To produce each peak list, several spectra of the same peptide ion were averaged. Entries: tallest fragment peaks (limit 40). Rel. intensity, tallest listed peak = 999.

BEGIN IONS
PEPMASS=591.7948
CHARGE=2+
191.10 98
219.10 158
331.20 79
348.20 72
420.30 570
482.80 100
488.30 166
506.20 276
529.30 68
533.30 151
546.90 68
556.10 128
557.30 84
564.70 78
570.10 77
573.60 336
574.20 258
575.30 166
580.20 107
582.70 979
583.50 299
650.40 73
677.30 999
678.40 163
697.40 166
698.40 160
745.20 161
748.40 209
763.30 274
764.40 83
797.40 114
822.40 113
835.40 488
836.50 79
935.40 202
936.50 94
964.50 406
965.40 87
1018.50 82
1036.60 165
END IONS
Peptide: AFESASGIC(cam)LK
ID confidence: almost certain
Mods: carbamidomethylation on C9
Taxon: Schizosaccharomyces pombe
Order not fixed by the main ion series: A1-F2, S6-G7, C9-L10
Peak annotations: a2 = 191.10, b2 = 219.10, b3 = 348.20, y3 = 420.30, y9++ = 482.80, b5-H2O = 488.30, b5 = 506.20, y4 = 533.30, prec-H2O++ = 582.70, b7 = 650.40, y6 = 677.30, y6 isotope = 678.40, y7 = 748.40, b8 = 763.30, b8 isotope = 764.40, y8 = 835.40, y8 isotope = 836.50, y9 = 964.50, y9 isotope = 965.40, b10-H2O = 1018.50, b10 = 1036.60

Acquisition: Biological source: Schizosaccharomyces pombe. The peptide ions were fragmented by CID. Fragment tolerance: 0.5 m/z.